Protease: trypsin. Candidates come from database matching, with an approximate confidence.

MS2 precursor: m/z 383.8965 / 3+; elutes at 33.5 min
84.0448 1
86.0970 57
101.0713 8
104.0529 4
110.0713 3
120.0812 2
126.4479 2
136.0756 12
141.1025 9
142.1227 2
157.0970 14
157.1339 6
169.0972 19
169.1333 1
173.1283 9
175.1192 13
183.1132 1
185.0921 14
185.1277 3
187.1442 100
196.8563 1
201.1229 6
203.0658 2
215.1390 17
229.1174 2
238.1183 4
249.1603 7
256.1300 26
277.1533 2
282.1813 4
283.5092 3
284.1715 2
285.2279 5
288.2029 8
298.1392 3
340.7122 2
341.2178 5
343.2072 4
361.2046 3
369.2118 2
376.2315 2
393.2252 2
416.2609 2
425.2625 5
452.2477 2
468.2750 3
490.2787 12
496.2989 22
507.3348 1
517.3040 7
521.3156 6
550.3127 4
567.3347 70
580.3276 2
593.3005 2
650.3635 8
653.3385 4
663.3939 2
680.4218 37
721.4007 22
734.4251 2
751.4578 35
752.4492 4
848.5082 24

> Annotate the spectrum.
* 175.1192 = y1 +R
* 288.2029 = y2 +L
* 425.2625 = y3 +H
* 496.2989 = y4 +A
* 567.3347 = y5 +A
* 284.1715 = y5++
* 680.4218 = y6 +I
* 340.7122 = y6++
* 751.4578 = y7 +A
* 376.2315 = y7++
* 848.5082 = y8 +P
* 283.5092 = y8+++
* 468.2750 = y9++ +S
* 215.1390 = b2 +TL
* 550.3127 = y5-NH3
* 663.3939 = y6-NH3
* 734.4251 = y7-NH3
* 452.2477 = b5-H2O
* 187.1442 = a2
* 141.1025 = int PA-CO
* 157.0970 = int SP-CO
* 157.1339 = int AI-CO
* 169.0972 = int PA
* 173.1283 = int LS-CO
* 183.1132 = int LS-H2O
* 185.0921 = int SP
* 185.1277 = int AI
* 201.1229 = int LS
* 238.1183 = int SPA-H2O
* 256.1300 = int SPA
* 282.1813 = int PAI
* 369.2118 = int LSPA
* 393.2252 = int IAAH
* 86.0970 = imm. L/I
* 110.0713 = imm. H

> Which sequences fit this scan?
- TLSPAIAAHLR, probability 99%